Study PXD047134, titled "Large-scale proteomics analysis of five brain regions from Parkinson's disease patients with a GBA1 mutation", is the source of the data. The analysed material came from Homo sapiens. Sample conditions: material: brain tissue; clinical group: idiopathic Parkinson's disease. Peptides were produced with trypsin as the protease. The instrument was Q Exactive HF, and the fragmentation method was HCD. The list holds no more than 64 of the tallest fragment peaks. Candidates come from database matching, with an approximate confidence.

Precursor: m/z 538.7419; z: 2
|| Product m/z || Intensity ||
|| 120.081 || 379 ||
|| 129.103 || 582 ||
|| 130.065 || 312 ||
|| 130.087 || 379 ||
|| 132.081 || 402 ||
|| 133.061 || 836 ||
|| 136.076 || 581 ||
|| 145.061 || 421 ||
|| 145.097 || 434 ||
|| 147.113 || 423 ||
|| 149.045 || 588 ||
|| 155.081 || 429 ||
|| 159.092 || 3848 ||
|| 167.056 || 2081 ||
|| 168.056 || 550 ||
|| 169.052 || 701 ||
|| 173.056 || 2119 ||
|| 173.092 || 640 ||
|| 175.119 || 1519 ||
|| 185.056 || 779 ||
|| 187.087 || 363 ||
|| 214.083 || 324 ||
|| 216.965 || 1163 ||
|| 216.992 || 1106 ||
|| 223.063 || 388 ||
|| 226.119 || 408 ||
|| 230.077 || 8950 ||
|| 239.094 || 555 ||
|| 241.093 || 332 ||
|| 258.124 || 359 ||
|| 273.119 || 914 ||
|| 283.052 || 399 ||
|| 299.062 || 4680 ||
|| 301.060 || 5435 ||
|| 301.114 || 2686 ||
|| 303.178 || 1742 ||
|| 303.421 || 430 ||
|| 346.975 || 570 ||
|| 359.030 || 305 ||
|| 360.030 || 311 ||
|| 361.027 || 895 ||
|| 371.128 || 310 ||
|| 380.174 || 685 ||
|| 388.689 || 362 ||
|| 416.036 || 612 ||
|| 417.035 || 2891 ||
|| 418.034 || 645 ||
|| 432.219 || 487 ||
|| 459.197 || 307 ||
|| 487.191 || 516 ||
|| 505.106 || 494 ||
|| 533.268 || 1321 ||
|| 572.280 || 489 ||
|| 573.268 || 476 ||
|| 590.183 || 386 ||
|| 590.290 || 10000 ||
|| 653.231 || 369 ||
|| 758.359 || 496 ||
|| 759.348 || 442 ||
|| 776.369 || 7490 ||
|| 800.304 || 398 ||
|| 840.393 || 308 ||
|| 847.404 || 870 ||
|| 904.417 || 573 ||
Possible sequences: {"DGGAWGTEQR": "almost certain, 99%"}
Modifications: none | Elemental formula: C44H65N15O17 | Protein: Galectin-1 (LGALS1, P09382) | Species: Homo sapiens | Order taken from the database: D1-G2
Peak assignments: a2 = 145.061 | immonium W = 159.092 | b2 = 173.056 | y1 = 175.119 | b3 = 230.077 | int AW = 258.124 | a4 = 273.119 | b4 = 301.114 | y2 = 303.178 | y6-NH3^2+ = 380.174 | y6^2+ = 388.689 | y3 = 432.219 | a5 = 459.197 | b5 = 487.191 | y4 = 533.268 | y5-H2O = 572.280 | y5-NH3 = 573.268 | y5 = 590.290 | y6-H2O = 758.359 | y6-NH3 = 759.348 | y6 = 776.369 | y7 = 847.404 | y8 = 904.417